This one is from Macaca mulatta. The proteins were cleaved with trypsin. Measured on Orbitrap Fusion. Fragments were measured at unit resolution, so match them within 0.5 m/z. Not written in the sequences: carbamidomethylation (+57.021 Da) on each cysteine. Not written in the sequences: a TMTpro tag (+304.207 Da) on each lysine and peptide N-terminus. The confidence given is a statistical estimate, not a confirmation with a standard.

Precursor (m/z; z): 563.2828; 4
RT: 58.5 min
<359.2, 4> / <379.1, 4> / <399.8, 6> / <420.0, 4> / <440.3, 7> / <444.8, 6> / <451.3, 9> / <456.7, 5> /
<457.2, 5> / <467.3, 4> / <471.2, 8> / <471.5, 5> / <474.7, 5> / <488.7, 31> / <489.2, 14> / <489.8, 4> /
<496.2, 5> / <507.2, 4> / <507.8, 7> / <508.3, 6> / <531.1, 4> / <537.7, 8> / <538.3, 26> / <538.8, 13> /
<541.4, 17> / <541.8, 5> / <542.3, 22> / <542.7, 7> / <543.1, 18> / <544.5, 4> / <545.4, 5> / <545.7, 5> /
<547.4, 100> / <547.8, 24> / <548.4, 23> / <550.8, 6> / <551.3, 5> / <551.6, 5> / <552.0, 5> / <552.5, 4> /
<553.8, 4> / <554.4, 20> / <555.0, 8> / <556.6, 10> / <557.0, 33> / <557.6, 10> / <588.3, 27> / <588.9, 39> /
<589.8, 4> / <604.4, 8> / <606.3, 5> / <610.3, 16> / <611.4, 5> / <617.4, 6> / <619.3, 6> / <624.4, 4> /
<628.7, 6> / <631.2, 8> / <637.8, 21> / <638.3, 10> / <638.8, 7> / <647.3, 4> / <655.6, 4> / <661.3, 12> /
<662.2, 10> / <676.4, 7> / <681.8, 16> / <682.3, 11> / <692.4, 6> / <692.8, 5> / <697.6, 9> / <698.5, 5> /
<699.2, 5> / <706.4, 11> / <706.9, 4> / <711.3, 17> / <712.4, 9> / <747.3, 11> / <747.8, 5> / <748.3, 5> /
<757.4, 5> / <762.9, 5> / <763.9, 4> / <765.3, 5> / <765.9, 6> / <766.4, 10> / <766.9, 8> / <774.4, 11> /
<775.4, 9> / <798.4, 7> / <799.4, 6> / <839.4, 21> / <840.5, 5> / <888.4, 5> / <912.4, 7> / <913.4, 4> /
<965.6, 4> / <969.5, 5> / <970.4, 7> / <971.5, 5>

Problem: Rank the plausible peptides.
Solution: SGVYQHVTGEMM(ox)GGHAIR, probability 0.98

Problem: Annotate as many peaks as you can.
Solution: 359.2: y3, 496.2: y4, 610.3: y6, 757.4: y7, 888.4: y8, 537.7: y10(2+), 588.3: y11(2+), 637.8: y12(2+), 706.4: y13(2+), 711.3: b4, 839.4: b5, 488.7: b6(2+), 681.8: b10(2+), 747.3: b11(2+), 611.4: y6 M+1, 712.4: b4 M+1, 840.5: b5 M+1

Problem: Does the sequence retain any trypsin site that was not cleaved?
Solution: No site was missed.

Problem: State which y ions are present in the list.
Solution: y3, y4, y6, y7, y8, y10, y11, y12 and y13.

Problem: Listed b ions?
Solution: b4, b5, b6, b10 and b11.

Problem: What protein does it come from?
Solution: Cathepsin B (CTSB, A0A5F7ZQG5), residues 264 to 281; number of other genes with the same peptide: 1.